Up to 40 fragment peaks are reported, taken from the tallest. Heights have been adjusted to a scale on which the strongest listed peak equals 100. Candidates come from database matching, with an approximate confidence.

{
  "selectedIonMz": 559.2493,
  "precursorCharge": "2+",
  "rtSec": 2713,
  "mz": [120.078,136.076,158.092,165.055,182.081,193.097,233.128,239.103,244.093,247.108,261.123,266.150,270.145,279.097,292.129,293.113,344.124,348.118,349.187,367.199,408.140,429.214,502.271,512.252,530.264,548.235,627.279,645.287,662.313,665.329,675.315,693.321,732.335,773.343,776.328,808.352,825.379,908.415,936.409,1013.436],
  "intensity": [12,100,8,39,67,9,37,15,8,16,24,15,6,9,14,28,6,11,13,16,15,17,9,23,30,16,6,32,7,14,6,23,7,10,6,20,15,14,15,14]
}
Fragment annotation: 182.08: y_1, 261.12: b_2, 429.21: b_4, 530.26: b_5, 693.32: b_6, 808.35: b_7, 936.41: b_8, 292.13: y_2-H2O, 293.11: y_2-NH3, 408.14: y_3-NH3, 512.25: b_5-H2O, 675.32: b_6-H2O, 233.13: a_2, 665.33: a_6, 908.42: a_8, 244.09: int DQ, 266.15: int PPA, 270.15: int PAT, 279.10: int YD, 367.20: int PPAT, 548.24: int PATYD, 645.29: int PPATYD, 136.08: imm. Y
Peptide: YPPATYDQY
Assignment confidence: 0.90
Runners-up: PYPATYDQY, probability 0.10
These differ by one swap of neighbours.
Monoisotopic mass: 1116.4764 Da | Precursor mass error: +6.8 ppm | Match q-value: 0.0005 | Protein's organism: Homo sapiens | Measured neutral mass: 1116.484 Da | Residues whose order the peaks leave open: Y1-P2, P3-A4

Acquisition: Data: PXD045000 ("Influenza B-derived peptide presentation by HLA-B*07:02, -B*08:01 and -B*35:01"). Source species: Homo sapiens. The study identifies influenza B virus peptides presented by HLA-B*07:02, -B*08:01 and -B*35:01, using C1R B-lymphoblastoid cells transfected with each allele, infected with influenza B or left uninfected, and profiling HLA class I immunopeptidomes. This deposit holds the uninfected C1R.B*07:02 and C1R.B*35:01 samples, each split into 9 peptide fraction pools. Experimental condition: strain: C1R.B*35:01; material: B-lymphoblastoid cells; genotype: transfected with HLA-B*35:01; treatment: uninfected; extract: HLA class I peptides immunopurified with W6/32 antibody; fraction: pool 2. No protease digestion was performed before the peptides were measured. Run on Q Exactive.